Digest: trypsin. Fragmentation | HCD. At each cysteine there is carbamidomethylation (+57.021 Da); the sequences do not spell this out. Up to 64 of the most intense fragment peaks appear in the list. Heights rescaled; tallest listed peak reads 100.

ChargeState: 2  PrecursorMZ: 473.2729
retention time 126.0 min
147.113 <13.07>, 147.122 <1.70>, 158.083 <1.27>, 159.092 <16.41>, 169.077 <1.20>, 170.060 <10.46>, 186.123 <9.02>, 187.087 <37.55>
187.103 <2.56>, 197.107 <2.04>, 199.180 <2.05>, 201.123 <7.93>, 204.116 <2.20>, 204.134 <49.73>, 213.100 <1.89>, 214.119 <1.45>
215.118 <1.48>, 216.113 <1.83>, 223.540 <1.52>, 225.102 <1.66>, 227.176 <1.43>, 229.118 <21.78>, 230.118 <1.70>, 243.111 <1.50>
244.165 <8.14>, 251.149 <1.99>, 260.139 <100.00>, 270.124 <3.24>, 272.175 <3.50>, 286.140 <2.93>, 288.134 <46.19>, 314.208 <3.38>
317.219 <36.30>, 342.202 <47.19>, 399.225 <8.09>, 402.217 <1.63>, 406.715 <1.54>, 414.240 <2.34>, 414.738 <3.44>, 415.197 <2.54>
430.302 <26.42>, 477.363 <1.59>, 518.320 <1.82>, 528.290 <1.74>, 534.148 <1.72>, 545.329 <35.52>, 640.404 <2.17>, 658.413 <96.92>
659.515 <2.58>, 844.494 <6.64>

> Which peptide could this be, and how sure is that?
TWIDLLGK, very high

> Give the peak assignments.
y1 at 147.113 | immonium W at 159.092 | y2-H2O at 186.123 | LL-CO internal at 199.180 | ID-CO internal at 201.123 | y2 at 204.134 | LL internal at 227.176 | ID internal at 229.118 | a2 at 260.139 | b2-H2O at 270.124 | b2 at 288.134 | y3 at 317.219 | IDL internal at 342.202 | DLLG internal at 399.225 | y7-NH3(2+) at 414.240 | WID internal at 415.197 | y4 at 430.302 | y5 at 545.329 | y6-H2O at 640.404 | y6 at 658.413 | y7 at 844.494

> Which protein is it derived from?
tRNA pseudouridine synthase B (truB, Q6MMS4, Bdellovibrio bacteriovorus), residues 179 to 186.

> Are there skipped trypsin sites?
The peptide contains none.